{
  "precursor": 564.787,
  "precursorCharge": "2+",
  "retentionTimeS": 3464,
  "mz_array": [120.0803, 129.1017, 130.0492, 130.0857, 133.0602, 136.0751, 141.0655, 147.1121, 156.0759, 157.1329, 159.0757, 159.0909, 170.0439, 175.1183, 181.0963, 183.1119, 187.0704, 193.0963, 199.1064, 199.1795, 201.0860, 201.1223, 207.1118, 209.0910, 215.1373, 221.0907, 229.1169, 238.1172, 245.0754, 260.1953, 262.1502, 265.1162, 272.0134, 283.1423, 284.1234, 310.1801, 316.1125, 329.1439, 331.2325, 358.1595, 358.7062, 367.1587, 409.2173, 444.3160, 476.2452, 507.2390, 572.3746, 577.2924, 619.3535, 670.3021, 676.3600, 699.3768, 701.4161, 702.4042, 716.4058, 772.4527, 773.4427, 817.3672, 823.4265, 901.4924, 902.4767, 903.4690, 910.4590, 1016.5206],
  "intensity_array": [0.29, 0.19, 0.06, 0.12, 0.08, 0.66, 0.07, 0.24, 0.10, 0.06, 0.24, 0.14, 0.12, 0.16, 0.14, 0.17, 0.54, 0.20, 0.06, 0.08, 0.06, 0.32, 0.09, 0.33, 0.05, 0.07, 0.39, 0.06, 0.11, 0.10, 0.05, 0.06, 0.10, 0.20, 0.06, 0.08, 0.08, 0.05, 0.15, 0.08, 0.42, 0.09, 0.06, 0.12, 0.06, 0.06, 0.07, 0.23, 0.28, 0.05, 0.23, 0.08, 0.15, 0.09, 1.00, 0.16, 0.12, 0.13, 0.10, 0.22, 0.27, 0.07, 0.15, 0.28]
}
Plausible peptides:
1) EPGEPPLFSR | high, 99%
PTMs: none
Molecular formula: C51H77N13O16
Calculated mass: 1127.5611 Da
Intensity explained: 29%
Bonds covered: 7 of 9
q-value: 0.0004
From protein: Striated muscle-specific serine/threonine-protein kinase (Speg, Q62407)
Protein positions: 534-543
Protein's organism: Mus musculus
Measured neutral mass: 1127.559 Da
Order not shown by the fragments: E1-P2, P6-L7
Peak labels: y1 = 175.12; y2 = 262.15; y3 = 409.22; y5 = 619.35; y5++ = 310.18; y6 = 716.41; y6++ = 358.71; y8 = 902.48; b3 = 284.12; y6-NH3 = 699.38; b2-H2O = 209.09; a2 = 199.11; imm F = 120.08

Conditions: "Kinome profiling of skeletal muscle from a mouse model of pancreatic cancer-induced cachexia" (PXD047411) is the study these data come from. Taxon: Mus musculus. Quadriceps lysate (1 mg protein) enriched on multiplexed kinase inhibitor beads, then reduced, alkylated and digested with trypsin; C18 cleanup; nanoLC C18 120-min gradient; Orbitrap data-dependent acquisition with HCD. Sample conditions: strain: C57BL/6J; material: quadriceps muscle; extract: multiplexed kinase inhibitor bead enrichment. The peptides result from digestion with trypsin. Spectra were acquired by HCD fragmentation; the instrument was Q Exactive HF.